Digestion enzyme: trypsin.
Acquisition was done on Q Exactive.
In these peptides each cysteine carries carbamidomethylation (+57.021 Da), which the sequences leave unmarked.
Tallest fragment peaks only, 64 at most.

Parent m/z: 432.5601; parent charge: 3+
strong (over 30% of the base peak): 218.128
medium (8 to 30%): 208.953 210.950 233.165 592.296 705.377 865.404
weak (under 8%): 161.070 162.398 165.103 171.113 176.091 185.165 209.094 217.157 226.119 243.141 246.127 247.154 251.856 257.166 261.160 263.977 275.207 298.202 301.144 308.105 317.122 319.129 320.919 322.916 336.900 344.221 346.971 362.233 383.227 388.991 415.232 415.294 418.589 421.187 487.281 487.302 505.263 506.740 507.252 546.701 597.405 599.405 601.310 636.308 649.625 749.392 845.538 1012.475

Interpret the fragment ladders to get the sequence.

The 3+ precursor ion, m/z 432.5601, has neutral mass 1294.658 Da.

y series, C-terminal residue first, counted from water plus a proton (19.018):
y2 275.207: +256.189 = a gap consistent with K + K
y4 505.263: +230.056 = a gap consistent with D + D
y5 592.296: +87.033 = S
y6 705.377: +113.081 = L/I
y7 865.404: +160.027 = C(+57.02)
y8 1012.475: +147.071 = F
What is left from the last y ion to MH+: 283.19 = an unresolved gap

Result: <gap 283.19>FCLS<gap 230.056><gap 256.189>, incomplete where a mass is shown. L = Leu or Ile.

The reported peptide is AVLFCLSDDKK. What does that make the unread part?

AVL accounts for the 283.19 gap (calc. 283.190).
DD accounts for the 230.056 gap (calc. 230.054).
KK accounts for the 256.189 gap (calc. 256.190).
The peptide's calculated mass is 1294.659 Da.

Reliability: almost certain, 99%
Identified fragments:
- 865.404: y7
- 705.377: y6
- 592.296: y5
- 275.207: y2
- 171.113: b2
- 506.740: y8++
- 1012.475: y8
- 421.187: internal-LFC
- 505.263: y4